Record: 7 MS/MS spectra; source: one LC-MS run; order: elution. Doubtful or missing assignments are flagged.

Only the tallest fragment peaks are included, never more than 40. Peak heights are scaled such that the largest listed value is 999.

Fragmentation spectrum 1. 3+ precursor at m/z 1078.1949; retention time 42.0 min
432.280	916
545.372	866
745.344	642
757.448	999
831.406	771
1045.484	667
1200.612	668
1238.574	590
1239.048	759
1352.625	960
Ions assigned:
432.28,y4
545.37,y5
757.45,y7
831.41,b8
1352.63,b13
745.34,b14^2+
1238.57,b23^2+
Candidate: GVSGE(me)IHHVDSGYHIQGMKNEDAPDISVVK, 15%; else GVSGEIHHVD(me)SGYHIQGMKNEDAPDISVVK, 10%; else GVSGEIHHVDSGYHIQGMKNED(me)APDISVVK, 10%; else GVSGEIHHVDSGYHIQGMKNE(me)DAPDISVVK, 5%

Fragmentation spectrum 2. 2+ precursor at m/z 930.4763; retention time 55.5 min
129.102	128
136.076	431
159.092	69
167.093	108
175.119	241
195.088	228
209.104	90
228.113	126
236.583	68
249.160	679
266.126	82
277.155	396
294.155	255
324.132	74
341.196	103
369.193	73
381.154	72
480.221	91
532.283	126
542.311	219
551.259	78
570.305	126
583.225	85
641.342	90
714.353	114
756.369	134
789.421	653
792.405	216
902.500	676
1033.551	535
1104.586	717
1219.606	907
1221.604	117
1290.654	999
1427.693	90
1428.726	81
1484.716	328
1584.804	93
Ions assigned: nothing assigned
Candidate: no peptide assigned

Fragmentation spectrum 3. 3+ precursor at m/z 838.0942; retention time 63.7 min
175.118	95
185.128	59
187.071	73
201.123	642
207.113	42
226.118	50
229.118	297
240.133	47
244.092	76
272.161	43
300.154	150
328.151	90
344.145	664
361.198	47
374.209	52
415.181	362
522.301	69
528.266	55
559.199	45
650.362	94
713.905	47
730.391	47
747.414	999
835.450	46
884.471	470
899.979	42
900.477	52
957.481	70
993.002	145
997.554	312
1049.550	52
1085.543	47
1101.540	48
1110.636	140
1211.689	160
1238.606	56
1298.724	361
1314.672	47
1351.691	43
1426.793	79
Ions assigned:
993.00,y17^2+
1049.55,y18^2+
229.12,b2
300.15,b3
415.18,b4
528.27,b5
201.12,a2
272.16,a3
Candidate: DIADIC(cam)GTTLFSVSRVLTTWEK, 15%; else IDDIAAAAGMST(fo)SSLHAHFKAITR, 10%; else IDDIAAAAGMSTSSLHAHFKAIT(fo)R, 10%; else IDDIAAAAGMSTS(fo)SLHAHFKAITR, 5%

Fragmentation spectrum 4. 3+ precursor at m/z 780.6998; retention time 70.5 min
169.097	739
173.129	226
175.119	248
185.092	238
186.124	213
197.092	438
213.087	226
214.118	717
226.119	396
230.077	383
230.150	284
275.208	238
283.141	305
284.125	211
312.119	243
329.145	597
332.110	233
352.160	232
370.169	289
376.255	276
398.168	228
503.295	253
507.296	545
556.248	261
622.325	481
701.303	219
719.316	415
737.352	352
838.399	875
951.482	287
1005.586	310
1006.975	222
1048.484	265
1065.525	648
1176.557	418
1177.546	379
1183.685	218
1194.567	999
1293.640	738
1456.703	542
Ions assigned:
275.21,y2
622.33,y5
737.35,y6
838.40,y7
951.48,y8
1065.53,y9
1194.57,y10
1293.64,y11
1456.70,y12
214.12,b2
329.15,b3
1176.56,y10-H2O
1177.55,y10-NH3
197.09,b2-NH3
312.12,b3-NH3
186.12,a2
169.10,int. PA
185.09,int. DP-CO
213.09,int. DP
226.12,int. PAG
230.08,int. ND
283.14,int. PAGG
284.13,int. DPA
398.17,int. NDPA
556.25,int. PAGGSW
Candidate: VNDPAGGSWYVENLTDD(me)M(ox)AKK, 70%; else VNDPAGGSWYVENLTDDM(ox)AK(me)K, 10%; else VNDPAGGSWYVENLTD(me)DM(ox)AKK, 5%
Protein match: Heterodimeric methylmalonyl-CoA mutase small subunit (SAMN04488557_0729, A0A1I7MXZ7)

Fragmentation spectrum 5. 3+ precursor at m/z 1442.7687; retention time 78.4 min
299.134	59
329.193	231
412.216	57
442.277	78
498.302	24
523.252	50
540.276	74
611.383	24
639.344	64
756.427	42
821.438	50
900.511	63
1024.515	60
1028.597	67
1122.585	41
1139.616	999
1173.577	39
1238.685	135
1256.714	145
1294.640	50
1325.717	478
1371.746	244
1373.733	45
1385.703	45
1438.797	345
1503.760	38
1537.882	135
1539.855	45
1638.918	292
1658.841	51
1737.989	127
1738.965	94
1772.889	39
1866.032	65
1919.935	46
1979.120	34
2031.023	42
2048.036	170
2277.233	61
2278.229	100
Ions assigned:
329.19,y3
442.28,y4
756.43,y7
1139.62,y11
1238.69,y12
1325.72,y13
1438.80,y14
1537.88,y15
1638.92,y16
1737.99,y17
1866.03,y18
1979.12,y19
2277.23,y22
498.30,b4
611.38,b5
900.51,b8
1028.60,b9
1256.71,b11
1371.75,b12
1658.84,b15
1772.89,b16
1919.94,b17
2048.04,b18
1024.52,b18^2+
1173.58,b21^2+
1122.59,y11-NH3
2031.02,b18-NH3
1385.70,b25-NH3^2+
299.13,int. PSN
412.22,int. PSNL
540.28,int. PSNLQ
639.34,int. PSNLQV
2278.23,y22 isotope
Candidate: IIDRLSTTKLDDGTENFQPSNLQVTVISVPNTATNVIPGR via the M+2 peak, 90%; else IIDRLSTTKLDDGTENFQPSN(deam)LQVTVISVPNTATNVIPGR via the M+1 peak, 10%
Mods: none | Explained intensity: 92% | Protein match: Succinyl-diaminopimelate desuccinylase (dapE, A0A1I7MTI3) | Order taken from the database: I1-R4, S6-T8, L10-D11, G13-E15, P19-N21, P30-A33, T34-V36, P38-R40

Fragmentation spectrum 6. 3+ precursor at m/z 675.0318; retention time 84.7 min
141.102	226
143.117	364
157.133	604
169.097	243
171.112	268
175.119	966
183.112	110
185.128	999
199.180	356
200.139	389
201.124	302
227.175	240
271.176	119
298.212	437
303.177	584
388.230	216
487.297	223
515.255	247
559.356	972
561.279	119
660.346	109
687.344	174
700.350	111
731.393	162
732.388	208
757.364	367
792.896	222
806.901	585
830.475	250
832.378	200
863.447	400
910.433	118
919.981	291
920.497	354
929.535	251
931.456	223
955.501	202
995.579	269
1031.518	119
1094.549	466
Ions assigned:
175.12,y1
559.36,y5
830.48,y8
929.54,y9
700.35,y13^2+
757.36,y14^2+
806.90,y15^2+
863.45,y16^2+
919.98,y17^2+
955.50,y18^2+
185.13,b2
298.21,b3
1094.55,b10
271.18,y2-NH3
157.13,a2
199.18,int. LI-CO
227.18,int. LI
Candidate: LALIVNEFGDVGVDGTILR with a sodium ion in place of a proton (+21.982 Da) (unlocalised), 90%
Protein match: Cobalamin biosynthesis protein CobW (HYPDE_37138, N0B698)

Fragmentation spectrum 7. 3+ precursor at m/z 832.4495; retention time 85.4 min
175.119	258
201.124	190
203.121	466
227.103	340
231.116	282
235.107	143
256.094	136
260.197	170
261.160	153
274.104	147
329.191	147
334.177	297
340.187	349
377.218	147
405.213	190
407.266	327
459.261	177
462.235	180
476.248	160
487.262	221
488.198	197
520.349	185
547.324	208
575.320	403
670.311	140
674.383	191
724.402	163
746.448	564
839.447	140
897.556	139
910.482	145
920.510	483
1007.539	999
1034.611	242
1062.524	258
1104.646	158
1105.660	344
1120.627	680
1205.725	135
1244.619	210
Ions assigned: nothing assigned
Candidate: no confident match

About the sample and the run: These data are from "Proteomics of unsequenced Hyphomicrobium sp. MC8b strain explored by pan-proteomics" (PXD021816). The analysed material came from Hyphomicrobium sp. MC8b. Differential label-free shotgun proteomics of the unsequenced dichloromethane-degrading bacterium Hyphomicrobium sp. MC8b grown with dichloromethane or methanol as sole carbon source (five biological replicates each in the study), searched against a pan-proteome database of 13 Hyphomicrobium genomes. The aim was to identify proteins needed for dichloromethane degradation, notably the DcmA dehalogenase. The sample: strain: MC8b; material: cells; medium: mineral minimal medium; time: exponential phase; genome: PRJEB40967. The protease used was trypsin. The measurements were made on Q Exactive HF.